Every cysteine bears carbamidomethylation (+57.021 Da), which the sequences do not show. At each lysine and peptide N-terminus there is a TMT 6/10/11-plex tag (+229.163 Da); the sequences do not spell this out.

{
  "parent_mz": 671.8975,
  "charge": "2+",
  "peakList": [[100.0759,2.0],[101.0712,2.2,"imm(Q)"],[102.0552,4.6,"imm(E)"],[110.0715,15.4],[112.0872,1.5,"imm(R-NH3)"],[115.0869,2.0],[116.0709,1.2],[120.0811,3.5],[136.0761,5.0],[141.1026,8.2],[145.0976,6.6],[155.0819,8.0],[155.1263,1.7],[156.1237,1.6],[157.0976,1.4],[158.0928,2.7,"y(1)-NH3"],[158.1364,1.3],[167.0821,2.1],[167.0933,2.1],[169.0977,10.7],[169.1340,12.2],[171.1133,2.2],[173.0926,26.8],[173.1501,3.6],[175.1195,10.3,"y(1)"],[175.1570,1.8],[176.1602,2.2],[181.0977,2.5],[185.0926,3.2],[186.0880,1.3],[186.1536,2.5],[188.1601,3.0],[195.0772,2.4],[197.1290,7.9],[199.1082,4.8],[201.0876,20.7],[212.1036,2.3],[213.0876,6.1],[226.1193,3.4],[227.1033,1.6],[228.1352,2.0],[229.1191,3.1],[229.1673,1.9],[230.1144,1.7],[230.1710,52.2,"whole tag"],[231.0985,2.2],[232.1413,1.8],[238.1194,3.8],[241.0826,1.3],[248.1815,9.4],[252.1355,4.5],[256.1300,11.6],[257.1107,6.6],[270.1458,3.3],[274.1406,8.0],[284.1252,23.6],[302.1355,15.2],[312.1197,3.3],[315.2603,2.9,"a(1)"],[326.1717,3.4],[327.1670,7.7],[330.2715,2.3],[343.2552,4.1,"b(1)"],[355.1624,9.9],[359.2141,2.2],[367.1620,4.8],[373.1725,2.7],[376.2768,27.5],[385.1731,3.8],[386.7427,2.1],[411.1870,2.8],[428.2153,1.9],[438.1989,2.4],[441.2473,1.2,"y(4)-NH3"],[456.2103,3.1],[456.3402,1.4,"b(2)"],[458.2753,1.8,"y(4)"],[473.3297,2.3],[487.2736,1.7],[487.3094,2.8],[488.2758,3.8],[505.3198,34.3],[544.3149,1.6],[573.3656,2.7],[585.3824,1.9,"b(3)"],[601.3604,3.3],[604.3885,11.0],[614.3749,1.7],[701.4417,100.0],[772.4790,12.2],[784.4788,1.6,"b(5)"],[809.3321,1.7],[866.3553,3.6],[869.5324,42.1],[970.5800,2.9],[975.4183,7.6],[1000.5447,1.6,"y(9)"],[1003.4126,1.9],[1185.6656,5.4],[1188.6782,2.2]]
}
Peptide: LLEAQTPSVR - high, 90%
Modified residues: only the fixed ones
Molecular formula: C56[13C]4H104N15[15N]O18
Calculated monoisotopic mass: 1341.7819 Da
Precursor mass error: -1.1 ppm
Matched intensity: 13%
Bonds covered: 6 of 9
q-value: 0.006
Taxon: Homo sapiens
Residues the ladder does not order: A4-Q5, P7-V9

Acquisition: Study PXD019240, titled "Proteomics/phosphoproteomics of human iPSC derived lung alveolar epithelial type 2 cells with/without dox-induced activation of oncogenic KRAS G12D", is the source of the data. The biological material was derived from Homo sapiens. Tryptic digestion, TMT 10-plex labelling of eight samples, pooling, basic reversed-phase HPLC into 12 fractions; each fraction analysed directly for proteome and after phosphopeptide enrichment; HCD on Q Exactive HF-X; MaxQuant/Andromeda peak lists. The enzyme used for digestion was trypsin. Instrument for these spectra: Q Exactive HF-X. Note that fragments of known charge are reported as if singly charged.